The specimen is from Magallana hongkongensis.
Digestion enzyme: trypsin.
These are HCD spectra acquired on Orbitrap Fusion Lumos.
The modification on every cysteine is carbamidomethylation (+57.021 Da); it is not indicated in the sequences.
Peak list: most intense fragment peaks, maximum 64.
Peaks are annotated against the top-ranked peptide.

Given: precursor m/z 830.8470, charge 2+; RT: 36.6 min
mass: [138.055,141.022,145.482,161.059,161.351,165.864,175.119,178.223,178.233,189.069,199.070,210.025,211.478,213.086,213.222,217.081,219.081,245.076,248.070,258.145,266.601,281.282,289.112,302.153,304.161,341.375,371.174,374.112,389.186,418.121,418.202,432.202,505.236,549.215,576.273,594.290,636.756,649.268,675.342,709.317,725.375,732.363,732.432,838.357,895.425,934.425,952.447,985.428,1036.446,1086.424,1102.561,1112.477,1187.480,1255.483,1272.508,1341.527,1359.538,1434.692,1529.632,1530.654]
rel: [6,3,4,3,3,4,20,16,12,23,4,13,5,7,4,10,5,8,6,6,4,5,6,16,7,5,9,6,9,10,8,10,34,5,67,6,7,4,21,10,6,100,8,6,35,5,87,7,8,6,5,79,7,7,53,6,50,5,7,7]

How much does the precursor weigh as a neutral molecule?
A neutral mass of 1659.679 Da follows from (m/z − 1.00728) × 2.

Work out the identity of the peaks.
175.119: y1 +R; 304.161: y2 +E; 418.202: y3 +N; 505.236: y4 +S; 576.273: y5 +A; 675.342: y6 +V; 732.363: y7 +G; 895.425: y8 +Y; 952.447: y9 +G; 1112.477: y10 +C; 1272.508: y11 +C; 636.756: y11++; 1359.538: y12 +S; 1529.632: y14 +GL; 189.069: b2 +MG; 302.153: b3 +L; 389.186: b4 +S; 549.215: b5 +C; 1255.483: y11-NH3; 1341.527: y12-H2O; 371.174: b4-H2O; 248.070: SC internal; 258.145: GLS internal

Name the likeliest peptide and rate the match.
1. MGLSCCGYGVASNER (prob. 99%)

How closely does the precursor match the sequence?
Calculated m/z 830.8474 implies an error of -0.5 ppm.

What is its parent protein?
Uncharacterized protein (CGI_10014776, K1PX29, Magallana gigas), residues 81 to 95.

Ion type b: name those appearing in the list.
b2, b3, b4 and b5.